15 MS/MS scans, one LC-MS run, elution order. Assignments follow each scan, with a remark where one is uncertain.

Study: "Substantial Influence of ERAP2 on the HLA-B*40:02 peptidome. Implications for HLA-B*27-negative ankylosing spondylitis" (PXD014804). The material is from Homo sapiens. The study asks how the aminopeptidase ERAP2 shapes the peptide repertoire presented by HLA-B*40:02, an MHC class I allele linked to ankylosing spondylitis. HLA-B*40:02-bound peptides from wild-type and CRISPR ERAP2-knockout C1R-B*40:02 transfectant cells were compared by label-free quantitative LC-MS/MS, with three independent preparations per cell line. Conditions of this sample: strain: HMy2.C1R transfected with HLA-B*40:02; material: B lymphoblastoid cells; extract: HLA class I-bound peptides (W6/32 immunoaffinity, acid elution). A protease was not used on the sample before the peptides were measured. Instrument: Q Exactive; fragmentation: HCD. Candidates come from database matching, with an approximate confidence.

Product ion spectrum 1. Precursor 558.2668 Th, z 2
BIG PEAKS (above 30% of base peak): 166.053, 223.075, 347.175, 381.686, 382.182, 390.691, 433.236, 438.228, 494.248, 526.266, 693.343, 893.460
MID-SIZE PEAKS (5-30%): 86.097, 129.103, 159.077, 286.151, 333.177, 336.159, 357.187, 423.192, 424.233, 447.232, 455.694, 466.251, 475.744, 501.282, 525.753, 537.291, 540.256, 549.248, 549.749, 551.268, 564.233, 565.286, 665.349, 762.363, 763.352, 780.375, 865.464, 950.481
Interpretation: REAHAQSIGM[+15.9949] (confidence 99%)
Matched intensity: 86% | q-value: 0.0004 | Measured neutral mass: 1114.519 Da
Matched peaks:
imm L/I: 86.097
y2-CH4SO: 159.077
y1: 166.053
y2: 223.075
b2: 286.151
y3: 336.159
b6++: 347.175
b3: 357.187
b7-H2O++: 381.686
b7-NH3++: 382.182
b7++: 390.691
y4: 423.192
b8-H2O++: 438.228
b8++: 447.232
a4: 466.251
b9++: 475.744
b4: 494.248
prec-CH4SO++: 526.266
a5: 537.291
prec-NH3++: 549.749
b5: 565.286
a6: 665.349
b6: 693.343
b7-H2O: 762.363
b7-NH3: 763.352
b7: 780.375
a8: 865.464
b8: 893.460
b9: 950.481

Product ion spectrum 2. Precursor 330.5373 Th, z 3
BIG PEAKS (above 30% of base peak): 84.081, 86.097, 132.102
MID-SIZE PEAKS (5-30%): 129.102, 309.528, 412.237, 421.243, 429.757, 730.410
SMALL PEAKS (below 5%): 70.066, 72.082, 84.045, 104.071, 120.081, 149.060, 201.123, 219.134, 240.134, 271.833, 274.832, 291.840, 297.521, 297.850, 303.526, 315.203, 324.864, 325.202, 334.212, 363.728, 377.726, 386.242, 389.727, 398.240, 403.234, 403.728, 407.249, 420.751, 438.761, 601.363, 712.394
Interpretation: KEKGKISSL (confidence 90%)
Matched intensity: 67% | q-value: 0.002 | Measured neutral mass: 988.590 Da
Matched peaks:
imm E-H2O: 84.045
imm K-NH3: 84.081
imm L/I: 86.097
y1: 132.102
y2-H2O: 201.123
y2: 219.134
b2-H2O: 240.134
prec-NH3+++: 324.864
b6-NH3++: 334.212
b7-NH3++: 377.726
b3: 386.242
b8-H2O++: 420.751
b8-NH3++: 421.243
b8++: 429.757

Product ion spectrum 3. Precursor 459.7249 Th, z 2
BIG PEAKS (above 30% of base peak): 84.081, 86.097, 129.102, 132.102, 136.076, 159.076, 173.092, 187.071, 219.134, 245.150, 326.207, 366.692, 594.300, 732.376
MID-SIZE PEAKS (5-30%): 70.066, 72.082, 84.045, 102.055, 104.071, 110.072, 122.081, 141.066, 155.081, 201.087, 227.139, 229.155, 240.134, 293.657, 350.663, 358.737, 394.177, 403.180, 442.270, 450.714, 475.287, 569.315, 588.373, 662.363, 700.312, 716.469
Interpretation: GEYGRHSL (confidence 90%)
Matched intensity: 41% | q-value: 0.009 | Measured neutral mass: 917.435 Da
Matched peaks:
imm E-H2O: 84.045
imm L/I: 86.097
imm E: 102.055
imm H: 110.072
y1: 132.102
imm Y: 136.076
a2: 159.076
b2: 187.071
y2: 219.134
b6++: 350.663
y6++: 366.692
b7++: 394.177
y5: 569.315
b6: 700.312
y6: 732.376

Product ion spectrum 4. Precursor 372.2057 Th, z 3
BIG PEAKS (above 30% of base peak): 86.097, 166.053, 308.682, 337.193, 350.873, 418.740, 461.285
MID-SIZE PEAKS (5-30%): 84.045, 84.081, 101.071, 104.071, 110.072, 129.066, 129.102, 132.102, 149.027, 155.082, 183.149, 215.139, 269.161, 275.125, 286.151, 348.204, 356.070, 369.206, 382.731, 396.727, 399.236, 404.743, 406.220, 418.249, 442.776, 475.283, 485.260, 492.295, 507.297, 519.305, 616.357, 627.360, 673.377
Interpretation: RERPPTVIM[+15.9949] (confidence 98%)
Matched intensity: 36% | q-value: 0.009 | Measured neutral mass: 1113.595 Da
Matched peaks:
imm E-H2O: 84.045
imm L/I: 86.097
y1: 166.053
y2-CH4SO: 215.139
b2: 286.151
prec-CH4SO+++: 350.873
b6++: 369.206
b7++: 418.740
b8++: 475.283

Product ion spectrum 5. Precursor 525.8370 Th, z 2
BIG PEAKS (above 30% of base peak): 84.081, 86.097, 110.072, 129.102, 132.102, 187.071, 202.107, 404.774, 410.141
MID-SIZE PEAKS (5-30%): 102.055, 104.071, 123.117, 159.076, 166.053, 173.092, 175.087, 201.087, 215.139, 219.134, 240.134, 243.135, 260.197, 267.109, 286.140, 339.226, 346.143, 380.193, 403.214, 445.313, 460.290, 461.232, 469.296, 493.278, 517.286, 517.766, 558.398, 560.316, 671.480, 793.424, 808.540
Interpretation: IEHLIGKKL (confidence 99%)
Matched intensity: 45% | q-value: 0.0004 | Measured neutral mass: 1049.659 Da
Matched peaks:
imm K-NH3: 84.081
imm L/I: 86.097
imm E: 102.055
imm H: 110.072
y1: 132.102
a2: 215.139
b2: 243.135
y2: 260.197
b3: 380.193
y7++: 404.774
y4: 445.313
b8++: 460.290
y8++: 469.296
b4: 493.278
y5: 558.398
y6: 671.480
y7: 808.540

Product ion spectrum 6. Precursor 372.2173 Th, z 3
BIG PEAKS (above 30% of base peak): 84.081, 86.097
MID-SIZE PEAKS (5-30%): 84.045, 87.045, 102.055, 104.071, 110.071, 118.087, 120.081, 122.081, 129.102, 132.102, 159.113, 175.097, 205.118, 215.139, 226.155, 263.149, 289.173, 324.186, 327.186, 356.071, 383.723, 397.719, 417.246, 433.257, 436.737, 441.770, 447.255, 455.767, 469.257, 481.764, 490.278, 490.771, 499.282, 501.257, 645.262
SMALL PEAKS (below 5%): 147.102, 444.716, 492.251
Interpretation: KELHRFVSV (confidence 90%)
Matched intensity: 54% | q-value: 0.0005 | Measured neutral mass: 1113.630 Da
Matched peaks:
imm E-H2O: 84.045
imm K-NH3: 84.081
imm L/I: 86.097
imm E: 102.055
imm H: 110.071
y1: 118.087
imm F: 120.081
y2: 205.118
b5-NH3++: 324.186
b6-NH3++: 397.719
b7-NH3++: 447.255
b7++: 455.767
b4-H2O: 490.278
b8-NH3++: 490.771
b8++: 499.282

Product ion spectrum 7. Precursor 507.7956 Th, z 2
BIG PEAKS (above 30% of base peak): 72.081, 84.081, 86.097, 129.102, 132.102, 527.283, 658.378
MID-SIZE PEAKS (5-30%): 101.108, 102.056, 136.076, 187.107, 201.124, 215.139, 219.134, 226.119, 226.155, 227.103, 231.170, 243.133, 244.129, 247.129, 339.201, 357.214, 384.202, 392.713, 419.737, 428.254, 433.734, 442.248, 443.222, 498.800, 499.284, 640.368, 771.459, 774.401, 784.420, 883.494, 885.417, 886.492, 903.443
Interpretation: KDLPKSDVL (confidence 99%)
Matched intensity: 73% | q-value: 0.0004 | Measured neutral mass: 1013.577 Da
Matched peaks:
imm V: 72.081
imm K-NH3: 84.081
imm L/I: 86.097
a1: 101.108
y1: 132.102
b2-H2O: 226.119
internal PK: 226.155
b2-NH3: 227.103
y2: 231.170
b2: 244.129
b3-H2O: 339.201
b3: 357.214
b7-NH3++: 384.202
b7++: 392.713
b8-NH3++: 433.734
b8++: 442.248
prec-NH3++: 499.284
internal PKSDV: 527.283
y6-H2O: 640.368
y6: 658.378
y7: 771.459
b7: 784.420
b8: 883.494
y8: 886.492

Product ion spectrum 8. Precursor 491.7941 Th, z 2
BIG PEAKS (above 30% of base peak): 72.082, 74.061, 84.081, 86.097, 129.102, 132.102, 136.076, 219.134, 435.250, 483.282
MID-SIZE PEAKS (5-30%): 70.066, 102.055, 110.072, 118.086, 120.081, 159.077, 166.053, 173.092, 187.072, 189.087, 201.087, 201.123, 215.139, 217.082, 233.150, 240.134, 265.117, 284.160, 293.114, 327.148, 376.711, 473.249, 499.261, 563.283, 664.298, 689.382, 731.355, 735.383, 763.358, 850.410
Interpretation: RENVPRVL (confidence 75%); else RENVPRVI (confidence 15%)
Measured neutral mass: 981.574 Da
Matched peaks (best match):
imm P: 70.066
imm V: 72.082
imm L/I: 86.097
imm E: 102.055
y1: 132.102
b6++: 376.711
prec-NH3++: 483.282
b4: 499.261
b6-NH3: 735.383

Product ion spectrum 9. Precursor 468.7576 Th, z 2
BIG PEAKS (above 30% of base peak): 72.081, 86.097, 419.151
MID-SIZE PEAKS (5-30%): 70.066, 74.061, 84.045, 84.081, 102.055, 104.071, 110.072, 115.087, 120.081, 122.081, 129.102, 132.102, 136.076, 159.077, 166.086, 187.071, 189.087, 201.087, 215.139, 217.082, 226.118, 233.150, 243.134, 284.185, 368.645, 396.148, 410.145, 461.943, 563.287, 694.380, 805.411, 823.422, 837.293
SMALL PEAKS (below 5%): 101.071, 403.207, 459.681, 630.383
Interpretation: IESKM[+15.9949]VTL (confidence 99%)
Matched intensity: 51% | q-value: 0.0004 | Measured neutral mass: 935.501 Da
Matched peaks:
imm V: 72.081
imm T: 74.061
imm E-H2O: 84.045
imm K-NH3: 84.081
imm L/I: 86.097
imm E: 102.055
y1: 132.102
internal ES-CO: 189.087
a2: 215.139
internal ES: 217.082
y2: 233.150
b2: 243.134
b7++: 403.207
y6-CH4SO: 630.383
y6: 694.380
b7: 805.411
y7: 823.422

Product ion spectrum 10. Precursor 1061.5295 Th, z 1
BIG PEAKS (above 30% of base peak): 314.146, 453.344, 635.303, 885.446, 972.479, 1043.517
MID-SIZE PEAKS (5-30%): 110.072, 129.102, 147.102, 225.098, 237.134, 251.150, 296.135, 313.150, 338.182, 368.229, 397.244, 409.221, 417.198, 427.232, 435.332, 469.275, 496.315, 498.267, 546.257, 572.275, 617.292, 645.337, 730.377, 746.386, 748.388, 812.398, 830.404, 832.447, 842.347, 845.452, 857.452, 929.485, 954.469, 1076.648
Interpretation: SEVTFALHSA (confidence 99%)
Matched intensity: 72% | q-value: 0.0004 | Measured neutral mass: 1060.522 Da
Matched peaks:
imm H: 110.072
internal HS: 225.098
internal LH: 251.150
y3-H2O: 296.135
y3: 314.146
internal LHS: 338.182
y4-H2O: 409.221
b4: 417.198
y4: 427.232
y5: 498.267
b5-H2O: 546.257
b6-H2O: 617.292
b6: 635.303
y6: 645.337
b7-H2O: 730.377
y7: 746.386
b7: 748.388
y8: 845.452
a8: 857.452
b8: 885.446
b9-H2O: 954.469
b9: 972.479
prec-H2O: 1043.517

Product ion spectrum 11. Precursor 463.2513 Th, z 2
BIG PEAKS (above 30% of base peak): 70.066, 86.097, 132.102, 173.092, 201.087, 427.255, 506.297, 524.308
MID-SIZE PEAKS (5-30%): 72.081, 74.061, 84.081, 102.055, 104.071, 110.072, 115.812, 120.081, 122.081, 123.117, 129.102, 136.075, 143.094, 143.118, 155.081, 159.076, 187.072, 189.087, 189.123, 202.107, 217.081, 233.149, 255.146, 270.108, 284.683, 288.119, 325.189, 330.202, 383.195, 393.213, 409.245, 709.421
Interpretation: SEVEIIHV (confidence 30%); else something else (confidence 70%)
Measured neutral mass: 924.488 Da
Matched peaks:
imm V: 72.081
imm L/I: 86.097
imm E: 102.055
imm H: 110.072
a2: 189.087
b2: 217.081
y2: 255.146
y6: 709.421
Likely also present: AESLPPPTL/2 at m/z 462.76, with y1 132.102, b2 201.087, y2 233.149, b3 288.119, y3 330.202, y4 427.255, y5 524.308

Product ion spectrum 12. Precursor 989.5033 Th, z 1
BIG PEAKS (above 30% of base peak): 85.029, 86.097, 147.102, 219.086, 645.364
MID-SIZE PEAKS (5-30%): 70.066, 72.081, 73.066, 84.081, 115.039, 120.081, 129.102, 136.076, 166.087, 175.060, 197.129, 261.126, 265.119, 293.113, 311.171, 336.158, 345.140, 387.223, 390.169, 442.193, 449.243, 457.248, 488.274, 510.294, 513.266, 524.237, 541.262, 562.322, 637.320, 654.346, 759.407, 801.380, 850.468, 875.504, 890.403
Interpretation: TENPVIM[+15.9949]GL (confidence 90%)
Matched intensity: 42% | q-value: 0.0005 | Measured neutral mass: 988.496 Da
Matched peaks:
imm P: 70.066
imm V: 72.081
imm L/I: 86.097
internal NPV: 311.171
y3: 336.158
b3: 345.140
b4: 442.193
y4: 449.243
internal PVIM[+15.9949]: 457.248
a5: 513.266
b5-NH3: 524.237
b5: 541.262
b6-NH3: 637.320
y6: 645.364
b6: 654.346
y7: 759.407
b7: 801.380

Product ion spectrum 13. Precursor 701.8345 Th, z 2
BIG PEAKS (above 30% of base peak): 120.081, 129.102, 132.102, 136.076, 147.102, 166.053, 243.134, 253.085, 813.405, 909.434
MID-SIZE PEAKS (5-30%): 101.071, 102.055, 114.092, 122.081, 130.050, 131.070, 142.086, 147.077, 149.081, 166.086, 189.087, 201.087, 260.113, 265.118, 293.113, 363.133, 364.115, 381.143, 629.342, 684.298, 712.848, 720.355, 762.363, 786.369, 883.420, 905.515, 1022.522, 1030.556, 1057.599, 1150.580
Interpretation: KEFEEVFLQSM[+15.9949] (confidence 99%)
Matched intensity: 41% | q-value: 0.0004 | Measured neutral mass: 1401.654 Da
Matched peaks:
imm Q: 101.071
imm E: 102.055
imm F: 120.081
y1: 166.053
y2-CH4SO: 189.087
y2: 253.085
y3-H2O: 363.133
y3-NH3: 364.115
y3: 381.143
b6: 762.363
b7: 909.434
b8: 1022.522
b9: 1150.580

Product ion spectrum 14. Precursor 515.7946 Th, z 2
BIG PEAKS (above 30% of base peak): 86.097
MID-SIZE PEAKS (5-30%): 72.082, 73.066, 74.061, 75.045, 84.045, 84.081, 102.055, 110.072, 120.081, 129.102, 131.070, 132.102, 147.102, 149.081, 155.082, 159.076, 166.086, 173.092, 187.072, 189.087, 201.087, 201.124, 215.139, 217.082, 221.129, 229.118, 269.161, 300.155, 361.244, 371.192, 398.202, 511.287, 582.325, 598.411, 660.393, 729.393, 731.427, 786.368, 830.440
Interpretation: GEIADAIKTL (confidence 99%)
Matched intensity: 43% | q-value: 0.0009 | Measured neutral mass: 1029.575 Da
Matched peaks:
imm T: 74.061
imm E-H2O: 84.045
imm K-NH3: 84.081
imm L/I: 86.097
imm E: 102.055
y1: 132.102
a2: 159.076
b2: 187.072
y2-H2O: 215.139
b3: 300.155
y3: 361.244
b4: 371.192
y6: 660.393
y7: 731.427

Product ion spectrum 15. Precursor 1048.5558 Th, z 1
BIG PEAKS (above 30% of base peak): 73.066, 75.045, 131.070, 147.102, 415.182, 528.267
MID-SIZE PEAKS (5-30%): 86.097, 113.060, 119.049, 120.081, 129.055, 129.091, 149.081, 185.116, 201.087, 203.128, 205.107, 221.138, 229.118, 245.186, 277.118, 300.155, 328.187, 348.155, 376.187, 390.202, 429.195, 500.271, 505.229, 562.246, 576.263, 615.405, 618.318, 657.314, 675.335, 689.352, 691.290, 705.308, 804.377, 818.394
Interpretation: AEVDIFELL (confidence 99%)
Matched intensity: 36% | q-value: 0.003 | Measured neutral mass: 1047.549 Da
Matched peaks:
imm L/I: 86.097
imm F: 120.081
b2: 201.087
y2: 245.186
b3: 300.155
internal VDI: 328.187
internal DIF: 376.187
internal IFE: 390.202
b4: 415.182
a5: 500.271
internal DIFE: 505.229
b5: 528.267
b6: 675.335
b7: 804.377